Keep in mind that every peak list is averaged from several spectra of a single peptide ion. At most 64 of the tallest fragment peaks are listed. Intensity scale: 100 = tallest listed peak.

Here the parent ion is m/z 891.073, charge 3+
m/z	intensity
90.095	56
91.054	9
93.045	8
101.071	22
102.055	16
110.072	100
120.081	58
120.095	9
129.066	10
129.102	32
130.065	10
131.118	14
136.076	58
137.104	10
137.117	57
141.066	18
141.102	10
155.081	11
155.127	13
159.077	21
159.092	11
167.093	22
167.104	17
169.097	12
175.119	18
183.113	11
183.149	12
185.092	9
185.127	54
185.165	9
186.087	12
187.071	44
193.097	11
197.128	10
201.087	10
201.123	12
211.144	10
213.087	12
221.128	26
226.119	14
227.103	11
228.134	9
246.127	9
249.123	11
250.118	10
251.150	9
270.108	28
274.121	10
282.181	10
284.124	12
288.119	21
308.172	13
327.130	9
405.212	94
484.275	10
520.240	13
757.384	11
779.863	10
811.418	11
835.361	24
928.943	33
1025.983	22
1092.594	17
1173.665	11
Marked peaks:
101.07 → imm. Q
102.06 → imm. E
110.07 → imm. H
120.08 → imm. F
136.08 → imm. Y
159.08 → a2
159.09 → imm. W
185.13 → y1
186.09 → int. GQ
187.07 → b2
221.13 → int. TF-CO
228.13 → int. LN
249.12 → int. TF
270.11 → b3-H2O
288.12 → b3
405.21 → y3
520.24 → y4
779.86 → y12²⁺
835.36 → y6
928.94 → y15²⁺
1025.98 → y17²⁺
Candidates, best first:
* GETFADGHGQLLNTNR(+10)DWEDGYR(+10) (90%)
Formula: C101[13C]12H163N27[15N]8O40
Matched intensity: 53%
Cleavages seen: 9 of 22
Species: Escherichia coli
Order not shown by the fragments: G1-E2, F4-D6, G7-H8, G9-L11, L12-D17, W18-E19, G21-Y22

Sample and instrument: The material is from Escherichia coli. Fragmentation was done with HCD.